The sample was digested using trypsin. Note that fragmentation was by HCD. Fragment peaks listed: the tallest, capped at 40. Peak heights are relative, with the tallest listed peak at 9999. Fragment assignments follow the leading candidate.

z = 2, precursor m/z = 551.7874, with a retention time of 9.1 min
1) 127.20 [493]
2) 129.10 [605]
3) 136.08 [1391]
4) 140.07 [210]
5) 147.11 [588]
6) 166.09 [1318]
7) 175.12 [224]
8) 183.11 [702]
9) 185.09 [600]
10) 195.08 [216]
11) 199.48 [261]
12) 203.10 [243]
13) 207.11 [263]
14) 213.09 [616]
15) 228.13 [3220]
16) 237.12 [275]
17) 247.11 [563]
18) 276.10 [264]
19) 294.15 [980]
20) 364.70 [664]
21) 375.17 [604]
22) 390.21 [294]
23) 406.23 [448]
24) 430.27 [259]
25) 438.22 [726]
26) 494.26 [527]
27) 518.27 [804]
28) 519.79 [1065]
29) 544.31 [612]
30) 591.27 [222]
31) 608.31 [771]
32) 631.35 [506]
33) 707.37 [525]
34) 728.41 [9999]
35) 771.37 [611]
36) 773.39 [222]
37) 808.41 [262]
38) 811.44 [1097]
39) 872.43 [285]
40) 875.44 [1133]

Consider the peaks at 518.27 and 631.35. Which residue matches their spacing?
A difference of 113.08 is observed; it matches leucine or isoleucine (L/I), residue mass 113.08.

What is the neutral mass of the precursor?
The neutral mass is 1101.560 Da, from (m/z − 1.00728) × 2.

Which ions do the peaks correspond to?
y1 at 175.12 | y3 at 390.21 | y4 at 518.27 | y5 at 631.35 | y6 at 728.41 | y6 2+ at 364.70 | y7 at 875.44 | y7 2+ at 438.22 | b3 at 228.13 | b4 at 375.17 | y7-CH4SO at 811.44 | y7-CH4SO 2+ at 406.23 | p-CH4SO 2+ at 519.79 | int VM(+15.99) at 247.11

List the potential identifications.
GAVM(+15.99)PIQQSR - confident, 99%

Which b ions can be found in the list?
b3 and b4.

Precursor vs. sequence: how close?
From the calculated m/z, 551.7873, an error of +0.2 ppm follows.

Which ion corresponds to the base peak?
That peak, m/z 728.41, is y6: the last 6 residues (PIQQSR), charge 1+.